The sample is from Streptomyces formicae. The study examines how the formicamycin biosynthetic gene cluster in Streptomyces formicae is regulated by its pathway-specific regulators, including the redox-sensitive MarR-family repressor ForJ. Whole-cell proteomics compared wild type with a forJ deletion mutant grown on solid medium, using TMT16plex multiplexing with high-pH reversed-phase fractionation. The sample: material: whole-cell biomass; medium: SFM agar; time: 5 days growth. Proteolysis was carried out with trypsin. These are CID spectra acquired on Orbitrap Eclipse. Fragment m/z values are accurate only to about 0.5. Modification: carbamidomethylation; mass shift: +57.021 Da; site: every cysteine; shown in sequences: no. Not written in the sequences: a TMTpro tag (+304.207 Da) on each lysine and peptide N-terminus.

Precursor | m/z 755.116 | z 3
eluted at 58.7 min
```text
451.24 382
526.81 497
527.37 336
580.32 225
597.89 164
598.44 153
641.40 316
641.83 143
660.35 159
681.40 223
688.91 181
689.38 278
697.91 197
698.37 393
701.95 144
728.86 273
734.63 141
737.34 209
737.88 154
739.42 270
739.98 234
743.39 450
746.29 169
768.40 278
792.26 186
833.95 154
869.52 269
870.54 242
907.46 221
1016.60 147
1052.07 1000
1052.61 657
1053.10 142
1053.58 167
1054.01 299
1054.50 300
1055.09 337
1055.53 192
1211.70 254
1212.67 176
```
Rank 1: TKVDAASLTSTEK (99%)
Chemical formula: C80[13C]21H174N18[15N]6O32; Theoretical neutral mass: 2262.3253 Da; Bonds covered: 7 of 12; Protein: Zinc ABC transporter, periplasmic-binding protein ZnuA (KY5_2610, A0A291Q7W1); Measured neutral mass: 2262.326 Da
Matched peaks: 451.24 -> y1, 526.81 -> b4 2+, 580.32 -> y2, 641.40 -> b7 2+, 681.40 -> y3, 688.91 -> b8-H2O 2+, 698.37 -> b8 2+, 739.42 -> b9-H2O 2+, 768.40 -> y4, 792.26 -> b10 2+, 833.95 -> b11-NH3 2+ or b11-H2O 2+, 869.52 -> y5, 907.46 -> b12 2+, 1052.61 -> b4, 1211.70 -> y9, 1212.67 -> y9 13C